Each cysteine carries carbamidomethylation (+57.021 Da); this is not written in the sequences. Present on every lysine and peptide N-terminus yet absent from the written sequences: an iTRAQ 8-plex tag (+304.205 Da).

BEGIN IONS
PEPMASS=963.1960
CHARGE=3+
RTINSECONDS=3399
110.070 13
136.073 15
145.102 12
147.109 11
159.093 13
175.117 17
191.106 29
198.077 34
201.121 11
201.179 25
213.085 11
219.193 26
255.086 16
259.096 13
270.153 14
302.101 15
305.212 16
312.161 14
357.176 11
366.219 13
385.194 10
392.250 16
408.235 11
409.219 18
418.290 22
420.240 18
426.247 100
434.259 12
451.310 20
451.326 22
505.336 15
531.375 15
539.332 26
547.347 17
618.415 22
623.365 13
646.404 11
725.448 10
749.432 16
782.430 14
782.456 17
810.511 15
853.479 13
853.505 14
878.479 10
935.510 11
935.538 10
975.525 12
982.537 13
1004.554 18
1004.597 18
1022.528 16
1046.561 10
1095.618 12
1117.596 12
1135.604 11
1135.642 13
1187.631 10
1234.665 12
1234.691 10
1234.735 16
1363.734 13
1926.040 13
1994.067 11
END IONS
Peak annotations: y1 at 175.117 | tag ion at 305.212 | y3-NH3 at 312.161 | b1 at 392.250 | y4-H2O at 408.235 | y4-NH3 at 409.219 | y4 at 426.247 | b2 at 505.336 | y5 at 539.332 | b3 at 618.415 | y8 at 782.456 | y9 at 853.479 | b5 at 878.479 | b6 at 935.510 | y10 at 982.537 | b7-H2O at 1004.554 | y11 at 1095.618 | y22²⁺ at 1135.604 | b8 at 1135.642 | b9 at 1234.691 | b10 at 1363.734
Candidate: SILMEGSLVETQSILEAGSVLPPGR - 99%
Modifications: only the fixed ones
Theoretical neutral mass: 2886.5679 Da
Mass error: -0.6 ppm
Matched intensity: 38%
Observed mass: 2886.566 Da

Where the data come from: Biological source: Arachis hypogaea. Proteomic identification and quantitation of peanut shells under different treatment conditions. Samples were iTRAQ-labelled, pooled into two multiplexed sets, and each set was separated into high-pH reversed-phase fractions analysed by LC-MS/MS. Experimental condition: run type: fraction series; material: shell; extract: high-pH reversed-phase peptide fraction; itraq channels: mixed treatment conditions. The proteins had been digested by trypsin. Acquired on TripleTOF 5600.